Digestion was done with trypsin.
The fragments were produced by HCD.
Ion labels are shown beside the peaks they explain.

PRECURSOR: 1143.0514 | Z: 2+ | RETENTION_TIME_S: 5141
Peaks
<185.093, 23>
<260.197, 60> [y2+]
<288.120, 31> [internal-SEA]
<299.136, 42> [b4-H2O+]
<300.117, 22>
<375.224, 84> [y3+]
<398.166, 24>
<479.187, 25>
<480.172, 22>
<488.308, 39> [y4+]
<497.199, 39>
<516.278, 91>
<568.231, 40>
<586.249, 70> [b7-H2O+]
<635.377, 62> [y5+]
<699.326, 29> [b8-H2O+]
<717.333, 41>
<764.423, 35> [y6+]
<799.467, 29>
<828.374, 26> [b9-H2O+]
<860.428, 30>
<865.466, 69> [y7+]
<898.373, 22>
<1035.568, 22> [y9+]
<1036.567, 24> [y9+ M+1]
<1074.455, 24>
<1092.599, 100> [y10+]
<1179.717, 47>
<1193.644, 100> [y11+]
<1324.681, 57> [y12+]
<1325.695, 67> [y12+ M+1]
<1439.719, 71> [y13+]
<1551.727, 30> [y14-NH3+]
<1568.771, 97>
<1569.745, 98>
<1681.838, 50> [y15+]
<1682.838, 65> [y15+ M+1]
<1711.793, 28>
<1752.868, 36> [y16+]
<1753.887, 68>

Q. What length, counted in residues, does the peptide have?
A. It contains 22 residues.

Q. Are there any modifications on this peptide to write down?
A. No, there is none to report.

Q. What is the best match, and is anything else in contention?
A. GGTTSEALEDMTGGLTEFIDLK
Confidence: 0.99
Runners-up: n/a

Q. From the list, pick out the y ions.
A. y2, y3, y4, y5, y6, y7, y9, y10, y11, y12, y13, y15 and y16.

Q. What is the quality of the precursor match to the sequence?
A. Since the calculated m/z is 1143.0463, the error works out to +4.5 ppm.

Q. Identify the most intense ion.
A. m/z 1092.599 corresponds to y10+, i.e. the last 10 residues (GGLTEFIDLK), charge 1+.